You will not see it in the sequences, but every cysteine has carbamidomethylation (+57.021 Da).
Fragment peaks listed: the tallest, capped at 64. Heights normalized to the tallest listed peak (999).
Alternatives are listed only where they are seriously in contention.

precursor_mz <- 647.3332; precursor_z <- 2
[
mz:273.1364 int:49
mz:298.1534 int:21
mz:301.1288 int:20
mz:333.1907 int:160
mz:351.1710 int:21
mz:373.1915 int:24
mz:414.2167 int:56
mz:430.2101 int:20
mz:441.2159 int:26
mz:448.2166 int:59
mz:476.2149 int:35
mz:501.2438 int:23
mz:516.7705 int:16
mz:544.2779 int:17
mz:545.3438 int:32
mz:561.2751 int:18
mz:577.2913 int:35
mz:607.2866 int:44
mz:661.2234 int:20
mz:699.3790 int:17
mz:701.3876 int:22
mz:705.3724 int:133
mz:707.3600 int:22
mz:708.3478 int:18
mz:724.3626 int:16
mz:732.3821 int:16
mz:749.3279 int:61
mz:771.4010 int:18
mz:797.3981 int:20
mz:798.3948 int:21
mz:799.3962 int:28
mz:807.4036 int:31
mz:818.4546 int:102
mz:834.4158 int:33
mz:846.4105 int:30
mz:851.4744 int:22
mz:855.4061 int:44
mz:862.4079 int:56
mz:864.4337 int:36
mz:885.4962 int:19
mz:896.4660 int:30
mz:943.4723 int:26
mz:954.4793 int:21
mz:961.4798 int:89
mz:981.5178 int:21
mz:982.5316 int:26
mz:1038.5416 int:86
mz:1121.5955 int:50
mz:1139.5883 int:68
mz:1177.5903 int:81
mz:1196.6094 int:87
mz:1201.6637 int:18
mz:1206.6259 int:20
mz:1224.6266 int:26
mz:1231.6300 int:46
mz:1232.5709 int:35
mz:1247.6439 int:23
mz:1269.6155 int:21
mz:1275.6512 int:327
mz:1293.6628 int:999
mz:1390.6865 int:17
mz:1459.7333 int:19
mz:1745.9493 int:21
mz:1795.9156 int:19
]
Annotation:
prec 1293.6628
y2 333.1907
y5 705.3724
y6 818.4546
b9 961.4798
y10 1196.6094
y8 1038.5416
y9 1139.5883
b7 749.3279
a5 448.2166
b8 862.4079
b5 476.2149
a8 834.4158
y4 545.3438
b9-H2O 943.4723
int CLV 373.1915
y7 981.5178
Proposed peptide: PGTGYLCLVWK [very high, 99%]
PTMs: only the fixed ones
Precursor error: -5.3 ppm
Explained intensity: 57%
Bonds covered: 9 of 10
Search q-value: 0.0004
Precursor neutral mass: 1292.652 Da
Cleavage: one end was not made by the enzyme
Residues the ladder does not order: W10-K11

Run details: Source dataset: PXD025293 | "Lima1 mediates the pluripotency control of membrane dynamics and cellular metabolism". Organism of origin: Mus musculus. Proximity-biotinylated lysates (1 mg) digested with LysC/trypsin; biotinylated peptides enriched with anti-biotin antibody beads; C18 Stage tips; nanoElute C18 90 min gradient; timsTOF Pro positive mode PASEF. Sample conditions: treatment: proximity-dependent biotinylation of Lima1 interactors; extract: anti-biotin antibody enrichment of biotinylated peptides. The digesting enzyme was trypsin. Instrument of acquisition: timsTOF Pro. These are deconvoluted peaks, so an ion of higher charge, the precursor included, can appear at its 1+ m/z.